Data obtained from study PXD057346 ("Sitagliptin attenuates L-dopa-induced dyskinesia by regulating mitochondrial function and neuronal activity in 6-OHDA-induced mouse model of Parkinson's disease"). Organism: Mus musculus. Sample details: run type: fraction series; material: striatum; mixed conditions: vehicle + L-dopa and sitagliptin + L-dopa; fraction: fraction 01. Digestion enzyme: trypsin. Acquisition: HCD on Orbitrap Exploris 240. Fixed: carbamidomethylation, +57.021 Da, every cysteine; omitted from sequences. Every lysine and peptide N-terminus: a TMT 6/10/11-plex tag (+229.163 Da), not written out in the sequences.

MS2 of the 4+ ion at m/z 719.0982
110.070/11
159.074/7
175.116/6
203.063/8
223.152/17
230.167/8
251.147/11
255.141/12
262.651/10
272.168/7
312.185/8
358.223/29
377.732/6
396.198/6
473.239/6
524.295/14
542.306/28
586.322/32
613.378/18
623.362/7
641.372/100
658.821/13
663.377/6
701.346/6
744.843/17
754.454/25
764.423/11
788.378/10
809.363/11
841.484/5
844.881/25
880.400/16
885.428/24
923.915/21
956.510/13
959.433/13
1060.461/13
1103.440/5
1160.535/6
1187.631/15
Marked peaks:
* 159.074 = int(AS)
* 175.116 = y(1)
* 203.063 = int(SD)
* 230.167 = tag ion
* 255.141 = y(2)-NH3
* 272.168 = y(2)
* 358.223 = b(1)
* 473.239 = y(4)
* 524.295 = b(3)-H2O
* 542.306 = b(3)
* 586.322 = y(5)
* 613.378 = a(4)
* 623.362 = b(4)-H2O
* 641.372 = b(4)
* 658.821 = y(12) 2+
* 701.346 = y(6)
* 744.843 = y(14) 2+
* 754.454 = b(5)
* 788.378 = y(7)
* 809.363 = y(15) 2+
* 841.484 = b(6)
* 844.881 = y(16) 2+
* 880.400 = y(17) 2+
* 885.428 = y(8)
* 923.915 = y(18) 2+
* 956.510 = b(7)
* 959.433 = y(19) 2+
* 1060.461 = y(21) 2+
* 1160.535 = y(11)
Candidate: QPSVISDASAAEGDRSSTPSDINSPR (confidence 99%)
Modified residues: only the fixed ones; Calculated monoisotopic mass: 2872.4002 Da; Share of listed intensity explained: 82%; Protein's organism: Mus musculus; Stretches of unproven order: P2-S3, G13-D14, S16-T18, N23-S24